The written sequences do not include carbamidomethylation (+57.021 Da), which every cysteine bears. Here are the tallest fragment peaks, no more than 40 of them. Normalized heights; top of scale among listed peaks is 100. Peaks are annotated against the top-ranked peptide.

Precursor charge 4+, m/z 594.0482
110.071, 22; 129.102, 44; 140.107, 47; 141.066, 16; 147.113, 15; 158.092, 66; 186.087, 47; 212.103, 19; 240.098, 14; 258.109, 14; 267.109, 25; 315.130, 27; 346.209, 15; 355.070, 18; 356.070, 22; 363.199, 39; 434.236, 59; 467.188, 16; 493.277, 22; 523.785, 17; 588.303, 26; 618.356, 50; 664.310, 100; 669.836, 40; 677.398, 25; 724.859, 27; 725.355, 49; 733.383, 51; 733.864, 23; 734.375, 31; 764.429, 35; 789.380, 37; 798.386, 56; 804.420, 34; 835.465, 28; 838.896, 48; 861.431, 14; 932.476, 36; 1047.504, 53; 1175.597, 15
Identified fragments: 147.113 [y1], 346.209 [y3], 493.277 [y4], 677.398 [y5], 764.429 [y6], 835.465 [y7], 523.785 [y9 2+], 267.109 [b2], 467.188 [b4], 664.310 [b12 2+], 129.102 [y1-H2O], 932.476 [y8-NH3], 110.071 [imm H]
Assignment: HEEAPGHRPTTNPNASK(+56.03)FAQK 40%
Observed mass: 2372.164 Da

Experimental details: The study's record names Escherichia coli and Homo sapiens. The sample: strain: A549; material: cells; treatment: 4% formaldehyde fixation; dose: 1 mM labeling reagent; time: 30 min labeling; medium: Ham's F-12K with 10% FBS. For digestion, trypsin was used. Fragmentation was carried out by HCD, with Orbitrap Eclipse as the instrument.